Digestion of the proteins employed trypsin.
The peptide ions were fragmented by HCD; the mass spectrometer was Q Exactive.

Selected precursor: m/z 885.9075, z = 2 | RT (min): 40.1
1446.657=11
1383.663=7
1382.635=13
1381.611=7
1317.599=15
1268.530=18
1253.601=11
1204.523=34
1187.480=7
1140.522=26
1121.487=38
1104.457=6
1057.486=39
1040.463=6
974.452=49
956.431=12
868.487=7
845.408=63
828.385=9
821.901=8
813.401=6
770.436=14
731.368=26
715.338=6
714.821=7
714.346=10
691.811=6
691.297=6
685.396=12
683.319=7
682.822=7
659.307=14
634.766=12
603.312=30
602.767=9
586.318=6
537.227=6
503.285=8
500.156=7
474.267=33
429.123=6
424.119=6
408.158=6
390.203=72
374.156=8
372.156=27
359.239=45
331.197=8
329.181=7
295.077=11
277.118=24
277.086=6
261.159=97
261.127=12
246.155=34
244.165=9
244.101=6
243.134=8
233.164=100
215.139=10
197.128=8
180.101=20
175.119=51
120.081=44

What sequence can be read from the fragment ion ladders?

The neutral mass calculated from the precursor m/z 885.9075 and charge 2+ is 1769.800 Da.

The y ions, taken from the C-terminus, build up from water plus a proton (19.018):
y1 175.119: +156.101 = R
y2 246.155: +71.036 = A
y3 359.239: +113.084 = L/I
y4 474.267: +115.028 = D
y5 603.312: +129.045 = E
y6 731.368: +128.056 = Q
y7 845.408: +114.040 = N
y8 974.452: +129.044 = E
y9 1121.487: +147.035 = M(+15.99)
y10 1268.530: +147.043 = M(+15.99)
y11 1381.611: +113.081 = L/I
Going from the last y ion to the whole peptide (MH+): 389.20 = a stretch that the mass alone does not identify

The b series goes from the N-terminus, and its starting value is a proton (1.007):
b2 261.159: +260.152 = perhaps F + L/I (order unknown)
b3 390.203: +129.044 = E
b4 503.285: +113.082 = L/I

Result: [260.152]ELM[Oxidation]M[Oxidation]ENQEDLAR, incomplete where a mass is shown. Mass does not tell L from I, so L stands for either.

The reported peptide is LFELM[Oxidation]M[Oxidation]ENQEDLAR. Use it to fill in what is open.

Gap 260.152 -> LF (260.152)
Calculated mass 1769.796 Da; observed 1769.800 Da.

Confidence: high
Peak annotations:
175.119  y1
246.155  y2
359.239  y3
474.267  y4
603.312  y5
731.368  y6
845.408  y7
974.452  y8
1121.487  y9
1268.530  y10
634.766  y10++
1381.611  y11
261.159  b2
390.203  b3
503.285  b4
714.346  y6-NH3
828.385  y7-NH3
956.431  y8-H2O
1057.486  y9-CH4SO
1104.457  y9-NH3
1204.523  y10-CH4SO
602.767  y10-CH4SO++
1446.657  y12-CH4SO
233.164  a2
215.139  int(EL-CO)
243.134  int(EL)
261.127  int(LM[Oxidation])
277.086  int(M[Oxidation]E)
277.118  int(FE)
295.077  int(M[Oxidation]M[Oxidation])
424.119  int(M[Oxidation]M[Oxidation]E)
120.081  immonium F